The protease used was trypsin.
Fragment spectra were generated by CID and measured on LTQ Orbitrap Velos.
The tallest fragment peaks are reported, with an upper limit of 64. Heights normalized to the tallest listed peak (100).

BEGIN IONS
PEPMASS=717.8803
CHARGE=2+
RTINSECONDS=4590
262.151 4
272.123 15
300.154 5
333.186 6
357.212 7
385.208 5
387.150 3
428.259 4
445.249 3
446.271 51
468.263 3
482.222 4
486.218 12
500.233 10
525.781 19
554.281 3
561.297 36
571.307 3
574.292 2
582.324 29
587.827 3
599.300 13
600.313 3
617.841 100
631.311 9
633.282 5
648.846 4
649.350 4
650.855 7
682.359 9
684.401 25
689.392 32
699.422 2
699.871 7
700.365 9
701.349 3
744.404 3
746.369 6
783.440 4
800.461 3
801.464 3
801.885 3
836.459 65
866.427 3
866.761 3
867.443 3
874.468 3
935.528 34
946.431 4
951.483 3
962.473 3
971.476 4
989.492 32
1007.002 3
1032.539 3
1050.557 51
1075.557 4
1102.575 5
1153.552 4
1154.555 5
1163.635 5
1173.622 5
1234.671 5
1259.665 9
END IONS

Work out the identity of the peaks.
m/z 262.151: y2 +SR
m/z 333.186: y3 +A
m/z 446.271: y4 +L
m/z 561.297: y5 +D
m/z 689.392: y6 +K
m/z 836.459: y7 +F
m/z 935.528: y8 +V
m/z 468.263: y8^2
m/z 1050.557: y9 +D
m/z 525.781: y9^2
m/z 1163.635: y10 +I
m/z 582.324: y10^2
m/z 1234.671: y11 +A
m/z 617.841: y11^2
m/z 682.359: y12^2 +Q(+0.98)
m/z 272.123: b3 +AQ(+0.98)A
m/z 385.208: b4 +I
m/z 500.233: b5 +D
m/z 599.300: b6 +V
m/z 746.369: b7 +F
m/z 874.468: b8 +K
m/z 989.492: b9 +D
m/z 1102.575: b10 +L
m/z 1173.622: b11 +A
m/z 428.259: y4-H2O
m/z 1032.539: y9-H2O
m/z 482.222: b5-H2O
m/z 971.476: b9-H2O
m/z 357.212: a4
m/z 571.307: a6
m/z 300.154: int AID

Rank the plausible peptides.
{"AQ(+0.98)AIDVFKDLASR": 0.99}

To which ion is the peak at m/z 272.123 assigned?
The m/z 272.123 peak is b3, meaning the first 3 residues (AQA), charge 1+.

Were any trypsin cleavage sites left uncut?
Missed after K8; count 1.

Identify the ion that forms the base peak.
m/z: 617.841 | Ion: y11^2 | Description: the last 11 residues (AIDVFKDLASR), charge 2+